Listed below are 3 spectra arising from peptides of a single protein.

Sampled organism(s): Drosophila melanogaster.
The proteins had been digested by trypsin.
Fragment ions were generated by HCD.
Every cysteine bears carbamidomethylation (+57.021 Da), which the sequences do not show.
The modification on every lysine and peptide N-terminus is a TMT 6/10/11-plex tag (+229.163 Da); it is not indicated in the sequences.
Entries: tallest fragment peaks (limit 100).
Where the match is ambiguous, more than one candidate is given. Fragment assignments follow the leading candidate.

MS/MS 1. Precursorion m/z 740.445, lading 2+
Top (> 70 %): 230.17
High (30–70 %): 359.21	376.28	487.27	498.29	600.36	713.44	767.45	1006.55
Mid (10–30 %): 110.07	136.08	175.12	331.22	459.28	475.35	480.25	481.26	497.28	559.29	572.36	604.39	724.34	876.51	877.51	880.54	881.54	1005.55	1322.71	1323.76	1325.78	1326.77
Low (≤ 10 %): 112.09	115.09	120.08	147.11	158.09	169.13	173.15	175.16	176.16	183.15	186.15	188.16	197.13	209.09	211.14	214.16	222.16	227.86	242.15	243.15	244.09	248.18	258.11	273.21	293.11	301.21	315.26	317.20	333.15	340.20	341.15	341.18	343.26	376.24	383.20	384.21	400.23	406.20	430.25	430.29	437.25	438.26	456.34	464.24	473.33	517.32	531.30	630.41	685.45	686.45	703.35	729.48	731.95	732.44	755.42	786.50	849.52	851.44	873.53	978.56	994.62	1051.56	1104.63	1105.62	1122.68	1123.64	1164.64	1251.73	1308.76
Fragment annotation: y1 at 376.28; y2 at 475.35; y3 at 604.39; y4 at 767.45; y5 at 880.54; b1 at 359.21; b2 at 487.27; b3 at 600.36; b4 at 713.44; b5 at 876.51; b6 at 1005.55; b7 at 1104.63; a1 at 331.22; a2 at 459.28; a3 at 572.36; a4 at 685.45; internal-IYE at 406.20; imm Y at 136.08; intact tag at 230.17
Candidate peptides:
  EQIIYEVK - 0.99

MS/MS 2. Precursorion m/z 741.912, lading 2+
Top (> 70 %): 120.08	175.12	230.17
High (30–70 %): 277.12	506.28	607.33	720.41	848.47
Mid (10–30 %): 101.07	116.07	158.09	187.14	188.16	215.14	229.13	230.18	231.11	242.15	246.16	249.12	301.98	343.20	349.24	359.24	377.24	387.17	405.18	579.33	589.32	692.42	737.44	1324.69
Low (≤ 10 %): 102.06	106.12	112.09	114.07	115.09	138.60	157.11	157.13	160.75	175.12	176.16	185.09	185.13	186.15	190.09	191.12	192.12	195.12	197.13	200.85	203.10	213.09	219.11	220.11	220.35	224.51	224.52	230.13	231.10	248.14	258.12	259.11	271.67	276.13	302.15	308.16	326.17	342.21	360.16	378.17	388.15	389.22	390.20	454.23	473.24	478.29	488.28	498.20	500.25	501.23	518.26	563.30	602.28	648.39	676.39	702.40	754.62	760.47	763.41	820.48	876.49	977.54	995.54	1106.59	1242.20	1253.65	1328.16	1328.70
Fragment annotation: y1 at 175.12; y2 at 246.16; y3 at 359.24; y4 at 488.28; y6 at 763.41; y7 at 876.49; y8 at 977.54; y9 at 1106.59; b1 at 377.24; b2 at 506.28; b3 at 607.33; b4 at 720.41; b5 at 848.47; b6 at 995.54; y1-H2O at 157.11; y1-NH3 at 158.09; y2-NH3 at 229.13; y3-NH3 at 342.21; b3-H2O at 589.32; b4-H2O at 702.40; a1 at 349.24; a2 at 478.29; a3 at 579.33; a4 at 692.42; a5 at 820.48; internal-IA-CO at 157.13; internal-IA at 185.13; internal-TL-CO at 187.14; internal-TL-H2O at 197.13; internal-ET-CO at 203.10; internal-ET-H2O at 213.09; internal-TL at 215.14; internal-ET at 231.10; internal-LQ at 242.15; internal-QF-CO at 248.14; internal-FE-CO at 249.12; internal-FE-H2O at 259.11; internal-QF at 276.13; internal-FE at 277.12; internal-TLQ at 343.20; internal-QFE-H2O at 387.17; internal-LQF at 389.22; internal-FEI at 390.20; internal-QFE at 405.18; internal-LQFE at 518.26; imm Q at 101.07; imm E at 102.06; imm R-NH3 at 112.09; imm F at 120.08; intact tag at 230.17
Candidate peptides:
  FETLQFEIAR - 0.99

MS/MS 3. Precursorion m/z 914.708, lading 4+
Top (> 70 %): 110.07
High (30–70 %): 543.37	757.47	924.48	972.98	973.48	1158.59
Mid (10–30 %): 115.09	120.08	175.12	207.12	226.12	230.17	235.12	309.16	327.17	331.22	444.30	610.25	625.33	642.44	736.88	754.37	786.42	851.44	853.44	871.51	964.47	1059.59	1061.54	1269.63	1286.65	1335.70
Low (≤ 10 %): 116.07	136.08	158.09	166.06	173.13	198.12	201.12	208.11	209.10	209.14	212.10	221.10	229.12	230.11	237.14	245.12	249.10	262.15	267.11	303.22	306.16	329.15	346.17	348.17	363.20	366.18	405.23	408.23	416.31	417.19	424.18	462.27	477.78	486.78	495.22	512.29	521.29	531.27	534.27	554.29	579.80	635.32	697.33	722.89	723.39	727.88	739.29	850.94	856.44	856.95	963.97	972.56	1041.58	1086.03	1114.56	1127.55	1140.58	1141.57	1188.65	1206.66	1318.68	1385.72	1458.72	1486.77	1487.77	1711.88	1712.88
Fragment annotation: y1 at 175.12; y2 at 262.15; y3 at 363.20; y4 at 462.27; y5 at 625.33; y6 at 754.37; y7 at 853.44; y8 at 924.48; y9 at 1061.54; y9^2 at 531.27; y10 at 1158.59; y10^2 at 579.80; y11 at 1286.65; y12 at 1385.72; y13 at 1486.77; y15 at 1711.88; y15^2 at 856.44; b1 at 331.22; b2 at 444.30; b3 at 543.37; b4 at 642.44; b5 at 757.47; b6 at 871.51; b7 at 972.56; b8 at 1059.59; b9 at 1206.66; b10 at 1335.70; b11^2 at 736.88; b12^2 at 786.42; b13^2 at 850.94; b15^2 at 972.98; y1-NH3 at 158.09; y2-NH3 at 245.12; y3-NH3 at 346.17; y10-H2O at 1140.58; y10-NH3 at 1141.57; y11-NH3 at 1269.63; y11-NH3^2 at 635.32; b8-H2O at 1041.58; b9-H2O at 1188.65; b10-NH3 at 1318.68; b11-H2O^2 at 727.88; b15-H2O^2 at 963.97; b15-NH3^2 at 964.47; b18-NH3^2 at 1127.55; a1 at 303.22; a2 at 416.31; internal-TV-CO at 173.13; internal-PQ-CO at 198.12; internal-TV at 201.12; internal-PH-CO at 207.12; internal-HA at 209.10; internal-HV-CO at 209.14; internal-QT-H2O at 212.10; internal-PQ at 226.12; internal-VE at 229.12; internal-QT at 230.11; internal-PH at 235.12; internal-HV at 237.14; internal-EH-H2O at 249.10; internal-EH at 267.11; internal-PHA at 306.16; internal-PQT-H2O at 309.16; internal-PQT at 327.17; internal-VDN at 329.15; internal-EHV-H2O at 348.17; internal-EHV at 366.18; internal-PHAV at 405.23; internal-EHVE at 495.22; internal-PHAVE at 534.27; internal-PQTVQ at 554.29; internal-PHAVEY at 697.33; imm H at 110.07; imm F at 120.08; imm Y at 136.08; intact tag at 230.17; b13^2+i at 851.44; y15^2+i at 856.95; b15^2+i at 973.48; y13+i at 1487.77; y15+i at 1712.88
Candidate peptides:
  TIVVDNTSFEHVEEDPQTVQPHAVEYVTSR - 0.99

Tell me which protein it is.
Regulatory protein zeste (prod, Q7JNE1).

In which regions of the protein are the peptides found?
TIVVDNTSFEHVEEDPQTVQPHAVEYVTSR (201-230), EQIIYEVK (264-271), FETLQFEIAR (322-331).

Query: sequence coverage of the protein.
The sequence coverage is 48 of 346 residues, equal to 14%.